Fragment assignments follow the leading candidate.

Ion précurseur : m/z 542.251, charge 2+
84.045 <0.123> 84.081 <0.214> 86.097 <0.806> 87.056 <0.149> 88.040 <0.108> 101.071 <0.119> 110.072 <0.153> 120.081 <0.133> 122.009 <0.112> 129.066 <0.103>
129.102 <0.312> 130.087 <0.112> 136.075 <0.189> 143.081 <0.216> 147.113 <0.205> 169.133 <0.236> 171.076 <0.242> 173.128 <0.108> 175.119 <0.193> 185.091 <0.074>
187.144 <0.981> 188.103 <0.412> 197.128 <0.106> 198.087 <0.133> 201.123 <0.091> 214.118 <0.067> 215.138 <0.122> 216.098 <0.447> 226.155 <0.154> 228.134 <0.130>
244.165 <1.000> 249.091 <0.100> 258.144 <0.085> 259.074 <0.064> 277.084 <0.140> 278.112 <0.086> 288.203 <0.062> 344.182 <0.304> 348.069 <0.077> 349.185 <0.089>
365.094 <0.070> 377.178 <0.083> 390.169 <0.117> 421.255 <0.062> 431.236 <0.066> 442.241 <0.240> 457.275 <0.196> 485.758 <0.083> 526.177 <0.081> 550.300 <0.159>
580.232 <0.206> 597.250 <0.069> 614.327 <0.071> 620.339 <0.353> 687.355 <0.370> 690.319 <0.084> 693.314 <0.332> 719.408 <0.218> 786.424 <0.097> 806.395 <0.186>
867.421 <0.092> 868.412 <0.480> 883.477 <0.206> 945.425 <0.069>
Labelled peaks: 147.113 -> y(1) +K, 244.165 -> y(2) +P, 457.275 -> y(5) +GGV, 620.339 -> y(6) +Y, 719.408 -> y(7) +V, 868.412 -> y(8) +C[Methylthio], 216.098 -> b(2) +NT, 365.094 -> b(3) +C[Methylthio], 129.102 -> y(1)-H2O, 130.087 -> y(1)-NH3, 226.155 -> y(2)-H2O, 198.087 -> b(2)-H2O, 348.069 -> b(3)-NH3, 87.056 -> a(1), 188.103 -> a(2), 214.118 -> int(GGV), 278.112 -> int(YGG), 377.178 -> int(VYGG), 84.081 -> immonium K-NH3, 136.075 -> immonium Y
Ranking:
#1 NTC[Methylthio]VYGGVPK	99%
Chemical formula: C46H74N12O14S2 | Intensity explained: 39% | Bond coverage: 6 of 9 | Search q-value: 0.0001 | Source protein: ATP-dependent RNA helicase DBP2 (DBP2, P24783) | Position in protein: 217-226 | Residues whose order the peaks leave open: N1-T2, G6-V8

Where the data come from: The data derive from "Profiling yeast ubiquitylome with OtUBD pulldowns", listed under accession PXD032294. Organism(s): Saccharomyces cerevisiae. Conditions of this sample: material: whole cell lysate, affinity pulldown eluate; medium: YPD; time: mid-exponential phase. For digestion, trypsin was used. For these measurements the instrument was Q Exactive.